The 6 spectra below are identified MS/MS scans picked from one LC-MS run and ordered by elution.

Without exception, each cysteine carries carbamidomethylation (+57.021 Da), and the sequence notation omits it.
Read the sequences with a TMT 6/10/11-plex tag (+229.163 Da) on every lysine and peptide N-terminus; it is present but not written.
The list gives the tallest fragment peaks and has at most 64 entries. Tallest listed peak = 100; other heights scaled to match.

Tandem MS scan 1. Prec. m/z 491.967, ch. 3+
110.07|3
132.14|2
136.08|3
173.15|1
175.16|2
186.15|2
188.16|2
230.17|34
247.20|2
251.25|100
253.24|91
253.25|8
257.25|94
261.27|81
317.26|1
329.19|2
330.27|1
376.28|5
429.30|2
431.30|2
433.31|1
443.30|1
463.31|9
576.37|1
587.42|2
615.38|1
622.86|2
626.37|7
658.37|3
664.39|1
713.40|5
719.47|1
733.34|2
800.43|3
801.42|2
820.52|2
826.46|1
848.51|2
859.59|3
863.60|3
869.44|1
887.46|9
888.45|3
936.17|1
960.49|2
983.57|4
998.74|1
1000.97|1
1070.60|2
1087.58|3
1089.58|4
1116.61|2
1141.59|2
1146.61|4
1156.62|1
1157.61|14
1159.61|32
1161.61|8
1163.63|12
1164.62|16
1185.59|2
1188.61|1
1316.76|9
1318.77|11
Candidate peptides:
1) KSSSYSK | 0.90
Modifications: only the fixed ones; Formula: C57[13C]12H115N12[15N]3O19; Backbone bonds with an ion: 6 of 6; Residues the ladder does not order: none
Peak labels: [(136.08, "immonium Y"), (230.17, "whole tag"), (376.28, "y1"), (463.31, "y2"), (587.42, "b1"), (626.37, "y3"), (713.40, "y4"), (800.43, "y5"), (887.46, "y6")]

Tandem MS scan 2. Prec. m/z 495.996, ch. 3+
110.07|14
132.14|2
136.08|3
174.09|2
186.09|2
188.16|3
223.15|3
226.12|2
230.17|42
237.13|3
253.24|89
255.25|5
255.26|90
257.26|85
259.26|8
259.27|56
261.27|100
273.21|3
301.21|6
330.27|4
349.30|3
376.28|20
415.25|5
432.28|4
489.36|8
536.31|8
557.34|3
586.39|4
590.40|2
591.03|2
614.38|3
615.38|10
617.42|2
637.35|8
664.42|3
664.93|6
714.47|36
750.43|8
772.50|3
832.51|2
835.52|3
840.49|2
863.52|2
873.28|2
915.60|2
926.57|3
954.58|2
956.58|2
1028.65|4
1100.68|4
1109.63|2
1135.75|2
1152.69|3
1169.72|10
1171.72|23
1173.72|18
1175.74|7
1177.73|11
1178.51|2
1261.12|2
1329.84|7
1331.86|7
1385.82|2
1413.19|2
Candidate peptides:
1) ANKPQIK | 0.90
Modifications: only the fixed ones; Formula: C59[13C]12H123N14[15N]3O16; Backbone bonds with an ion: 6 of 6; Residues the ladder does not order: none
Peak labels: [(230.17, "whole tag"), (273.21, "a1"), (301.21, "b1"), (376.28, "y1"), (415.25, "b2"), (489.36, "y2"), (617.42, "y3"), (714.47, "y4"), (772.50, "b3")]

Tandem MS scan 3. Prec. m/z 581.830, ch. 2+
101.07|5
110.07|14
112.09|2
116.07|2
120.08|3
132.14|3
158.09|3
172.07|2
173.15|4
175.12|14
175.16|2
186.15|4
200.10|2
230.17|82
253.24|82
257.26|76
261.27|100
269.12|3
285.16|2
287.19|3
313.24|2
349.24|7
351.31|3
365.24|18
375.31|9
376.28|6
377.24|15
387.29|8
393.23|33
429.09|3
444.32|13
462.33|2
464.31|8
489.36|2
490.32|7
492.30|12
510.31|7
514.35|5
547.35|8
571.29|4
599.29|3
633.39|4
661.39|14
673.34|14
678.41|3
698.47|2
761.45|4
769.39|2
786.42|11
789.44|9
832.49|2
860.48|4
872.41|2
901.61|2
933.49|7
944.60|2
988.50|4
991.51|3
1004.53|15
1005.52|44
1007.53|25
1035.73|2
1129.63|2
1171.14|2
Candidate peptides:
1) FIGNQAQR | 0.99
Modifications: only the fixed ones; Formula: C48[13C]4H84N15[15N]O14; Backbone bonds with an ion: 7 of 7; Residues the ladder does not order: none
Peak labels: [(101.07, "immonium Q"), (112.09, "immonium R-17"), (120.08, "immonium F"), (158.09, "y1-17"), (175.12, "y1"), (230.17, "whole tag"), (349.24, "a1"), (377.24, "b1"), (462.33, "a2"), (490.32, "b2"), (547.35, "b3"), (599.29, "y5-17"), (633.39, "a4"), (661.39, "b4"), (673.34, "y6"), (761.45, "a5"), (769.39, "y7-17"), (786.42, "y7"), (789.44, "b5"), (832.49, "a6"), (860.48, "b6")]

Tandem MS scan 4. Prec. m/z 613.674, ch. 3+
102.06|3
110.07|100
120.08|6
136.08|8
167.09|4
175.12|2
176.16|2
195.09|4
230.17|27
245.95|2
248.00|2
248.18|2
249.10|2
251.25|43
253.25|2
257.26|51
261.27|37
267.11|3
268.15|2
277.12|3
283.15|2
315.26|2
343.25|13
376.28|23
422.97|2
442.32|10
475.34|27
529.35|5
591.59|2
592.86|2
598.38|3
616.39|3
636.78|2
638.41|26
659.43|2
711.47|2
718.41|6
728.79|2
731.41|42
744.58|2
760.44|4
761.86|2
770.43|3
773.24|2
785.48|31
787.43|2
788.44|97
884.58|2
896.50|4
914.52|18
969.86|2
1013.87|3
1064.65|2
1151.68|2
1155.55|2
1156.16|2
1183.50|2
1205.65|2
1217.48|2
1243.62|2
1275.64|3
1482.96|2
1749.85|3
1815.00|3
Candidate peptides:
1) LVSSDGHEFYVK | 0.99
Modifications: only the fixed ones; Formula: C79[13C]8H133N17[15N]2O24; Backbone bonds with an ion: 11 of 11; Residues the ladder does not order: none
Peak labels: [(102.06, "immonium E"), (110.07, "immonium H"), (120.08, "immonium F"), (136.08, "immonium Y"), (167.09, "int. GH-28"), (195.09, "int. GH"), (230.17, "whole tag"), (249.10, "int. HE-18"), (267.11, "int. HE"), (277.12, "int. EF"), (315.26, "a1"), (343.25, "b1"), (376.28, "y1"), (442.32, "b2"), (475.34, "y2"), (529.35, "b3"), (598.38, "b4-18"), (616.39, "b4"), (638.41, "y3"), (731.41, "b5"), (760.44, "a6"), (770.43, "b6-18"), (785.48, "y4"), (788.44, "b6"), (896.50, "y5-18"), (914.52, "y5")]

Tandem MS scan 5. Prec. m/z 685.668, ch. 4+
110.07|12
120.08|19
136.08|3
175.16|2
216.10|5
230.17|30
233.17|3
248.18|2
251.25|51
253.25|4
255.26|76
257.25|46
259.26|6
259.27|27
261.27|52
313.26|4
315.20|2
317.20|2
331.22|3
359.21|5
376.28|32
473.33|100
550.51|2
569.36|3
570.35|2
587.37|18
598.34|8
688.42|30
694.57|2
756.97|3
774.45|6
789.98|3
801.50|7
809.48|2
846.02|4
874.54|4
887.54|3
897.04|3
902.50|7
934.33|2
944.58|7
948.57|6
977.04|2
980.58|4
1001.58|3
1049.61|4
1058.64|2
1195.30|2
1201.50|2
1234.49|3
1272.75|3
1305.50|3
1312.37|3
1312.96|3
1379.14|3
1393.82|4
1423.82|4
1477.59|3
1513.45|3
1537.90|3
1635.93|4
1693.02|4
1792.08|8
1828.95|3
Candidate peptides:
1) ELKDKEFLTFLTNPK | 0.99
Modifications: only the fixed ones; Formula: C117[13C]16H215N23[15N]4O33; Backbone bonds with an ion: 9 of 14; Residues the ladder does not order: L2-D4, K5-L8
Peak labels: [(120.08, "immonium F"), (230.17, "whole tag"), (331.22, "a1"), (359.21, "b1"), (376.28, "y1"), (473.33, "y2"), (569.36, "y3-18"), (570.35, "y3-17"), (587.37, "y3"), (688.42, "y4"), (801.50, "y5"), (846.02, "b8(2+)"), (887.54, "b9-18(2+)"), (944.58, "b4"), (948.57, "y6"), (1049.61, "y7"), (1792.08, "b9")]

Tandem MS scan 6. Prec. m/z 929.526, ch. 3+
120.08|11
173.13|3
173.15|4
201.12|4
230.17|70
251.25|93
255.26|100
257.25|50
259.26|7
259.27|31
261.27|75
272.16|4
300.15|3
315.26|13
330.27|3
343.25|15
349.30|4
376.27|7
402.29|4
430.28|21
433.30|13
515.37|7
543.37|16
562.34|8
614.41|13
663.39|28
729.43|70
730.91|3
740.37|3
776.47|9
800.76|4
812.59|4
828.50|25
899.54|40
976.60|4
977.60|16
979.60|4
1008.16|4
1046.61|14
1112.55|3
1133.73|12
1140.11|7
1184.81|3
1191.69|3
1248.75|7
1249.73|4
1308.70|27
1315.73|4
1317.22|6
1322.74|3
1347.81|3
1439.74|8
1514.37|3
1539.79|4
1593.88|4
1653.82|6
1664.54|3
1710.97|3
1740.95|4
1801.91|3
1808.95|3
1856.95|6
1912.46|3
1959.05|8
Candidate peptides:
1) LSLADVAFFDMVDKITEGK | 0.99
Modifications: only the fixed ones; Formula: C119[13C]12H211N24[15N]3O36S; Backbone bonds with an ion: 18 of 18; Residues the ladder does not order: none
Peak labels: [(120.08, "immonium F"), (173.13, "int. SL-28"), (201.12, "int. SL"), (230.17, "whole tag"), (272.16, "int. SLA"), (300.15, "int. LAD"), (315.26, "a1"), (343.25, "b1"), (376.27, "y1"), (402.29, "a2"), (430.28, "b2"), (433.30, "y2"), (515.37, "a3"), (543.37, "b3"), (562.34, "y3"), (614.41, "b4"), (663.39, "y4"), (729.43, "b5"), (776.47, "y5"), (828.50, "b6"), (899.54, "b7"), (1046.61, "b8"), (1133.73, "y6"), (1248.75, "y7"), (1308.70, "b10"), (1347.81, "y8"), (1439.74, "b11"), (1593.88, "y10"), (1740.95, "y11"), (1959.05, "y13")]

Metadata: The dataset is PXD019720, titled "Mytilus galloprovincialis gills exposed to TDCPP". The biological source of the sample is Mytilus galloprovincialis. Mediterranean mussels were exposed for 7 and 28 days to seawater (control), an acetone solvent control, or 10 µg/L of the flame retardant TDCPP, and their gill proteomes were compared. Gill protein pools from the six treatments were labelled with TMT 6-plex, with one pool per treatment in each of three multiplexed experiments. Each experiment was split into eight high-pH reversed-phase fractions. The sample: run type: fraction series; material: gills; mixed conditions: control, solvent control (acetone) and TDCPP 10 µg/L at 7 and 28 days; extract: high pH reversed-phase peptide fraction; fraction: fraction 7. Cleavage enzyme: trypsin. Measurements were performed with LTQ Orbitrap Elite as the instrument.